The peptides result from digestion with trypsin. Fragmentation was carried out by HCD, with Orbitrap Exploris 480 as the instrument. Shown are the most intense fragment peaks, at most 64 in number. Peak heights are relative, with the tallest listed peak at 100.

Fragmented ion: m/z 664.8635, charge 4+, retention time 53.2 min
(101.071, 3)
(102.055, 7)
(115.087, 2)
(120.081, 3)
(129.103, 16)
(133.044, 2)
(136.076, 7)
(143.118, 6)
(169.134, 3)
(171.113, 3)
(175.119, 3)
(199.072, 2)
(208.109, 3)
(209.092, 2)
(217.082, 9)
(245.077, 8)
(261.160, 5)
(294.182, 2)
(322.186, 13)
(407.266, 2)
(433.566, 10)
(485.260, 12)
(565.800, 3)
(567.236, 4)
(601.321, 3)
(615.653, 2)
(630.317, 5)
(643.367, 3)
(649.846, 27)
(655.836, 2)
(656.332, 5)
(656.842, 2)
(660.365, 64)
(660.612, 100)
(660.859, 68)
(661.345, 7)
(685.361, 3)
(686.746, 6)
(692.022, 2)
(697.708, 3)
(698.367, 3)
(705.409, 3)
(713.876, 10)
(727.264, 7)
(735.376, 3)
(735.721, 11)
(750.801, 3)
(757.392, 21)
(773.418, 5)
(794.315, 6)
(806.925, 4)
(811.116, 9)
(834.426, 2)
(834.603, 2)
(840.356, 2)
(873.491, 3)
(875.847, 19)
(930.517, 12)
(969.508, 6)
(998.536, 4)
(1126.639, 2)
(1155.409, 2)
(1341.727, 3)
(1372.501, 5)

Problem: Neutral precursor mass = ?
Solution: Neutral mass = 4 × (m/z − 1.00728) = 2655.425 Da.

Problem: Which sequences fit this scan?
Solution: QPLLNRPAGPVSGAPATGTLDQRPSR
Estimated confidence: high, 99%

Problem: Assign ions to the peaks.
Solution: {"a1": 101.071, "y1": 175.119, "b2-H2O": 208.109, "b2-NH3": 209.092, "y5^2": 322.186, "y12^3": 433.566, "y10^2": 565.800, "y11^2": 601.321, "y5": 643.367, "y12^2": 649.846, "p-H2O^4": 660.365, "p-NH3^4": 660.612, "p-NH3^4 13C": 660.859, "y13^2": 685.361, "y21^3": 697.708, "b6-NH3": 705.409, "y14^2": 713.876, "y22^3": 735.721, "y15^2": 757.392, "y23^3": 773.418, "y16^2": 806.925, "y24^3": 811.116, "b8-NH3": 873.491, "b9-NH3": 930.517, "b21-H2O^2": 998.536, "b11-NH3": 1126.639, "b14-NH3": 1341.727}

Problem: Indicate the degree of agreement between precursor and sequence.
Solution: Theory gives m/z 664.8624; the error is then +1.7 ppm.

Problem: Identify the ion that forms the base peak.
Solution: Peak at m/z 660.612, assigned p-NH3^4: the whole peptide after loss of ammonia.

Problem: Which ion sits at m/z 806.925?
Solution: The ion at m/z 806.925 is y16^2, corresponding to the last 16 residues (VSGAPATGTLDQRPSR), charge 2+.

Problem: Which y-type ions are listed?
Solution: y1, y5, y10, y11, y12, y13, y14, y15, y16, y21, y22, y23 and y24.